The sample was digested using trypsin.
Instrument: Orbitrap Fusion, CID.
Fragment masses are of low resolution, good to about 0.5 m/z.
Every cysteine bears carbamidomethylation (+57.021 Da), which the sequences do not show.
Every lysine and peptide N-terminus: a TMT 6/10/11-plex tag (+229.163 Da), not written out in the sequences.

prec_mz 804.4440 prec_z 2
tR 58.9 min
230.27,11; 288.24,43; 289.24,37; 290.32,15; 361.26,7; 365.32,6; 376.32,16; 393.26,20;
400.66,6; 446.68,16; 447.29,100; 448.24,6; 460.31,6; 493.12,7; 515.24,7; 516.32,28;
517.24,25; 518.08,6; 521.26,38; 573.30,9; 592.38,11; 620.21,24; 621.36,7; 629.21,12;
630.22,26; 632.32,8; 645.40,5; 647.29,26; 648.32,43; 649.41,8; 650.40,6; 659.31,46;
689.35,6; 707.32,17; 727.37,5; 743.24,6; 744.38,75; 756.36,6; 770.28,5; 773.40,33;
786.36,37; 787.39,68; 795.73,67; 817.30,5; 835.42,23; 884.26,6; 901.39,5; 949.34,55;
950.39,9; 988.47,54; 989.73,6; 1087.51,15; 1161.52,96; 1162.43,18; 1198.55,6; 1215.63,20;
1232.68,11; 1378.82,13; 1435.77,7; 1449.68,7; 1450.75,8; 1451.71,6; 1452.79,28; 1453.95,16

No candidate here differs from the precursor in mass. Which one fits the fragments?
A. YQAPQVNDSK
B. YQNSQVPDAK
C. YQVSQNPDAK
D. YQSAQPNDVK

YQVSQNPDAK, labeled C.

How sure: 0.99
Interpreted peaks: 376.32 is y1 +K | 447.29 is y2 +A | 659.31 is y4 +PD | 773.40 is y5 +N | 901.39 is y6 +Q | 988.47 is y7 +S | 1087.51 is y8 +V | 1215.63 is y9 +Q | 393.26 is b1 +Y | 521.26 is b2 +Q | 620.21 is b3 +V | 707.32 is b4 +S | 835.42 is b5 +Q | 949.34 is b6 +N | 1161.52 is b8 +PD | 1232.68 is b9 +A | 756.36 is y5-17 | 1198.55 is y9-17 | 689.35 is b4-18 | 817.30 is b5-18 | 365.32 is a1 | 493.12 is a2 | 592.38 is a3 | 795.73 is p-18^2 | 448.24 is y2 M+1 | 621.36 is b3 M+1 | 950.39 is b6 M+1 | 1162.43 is b8 M+1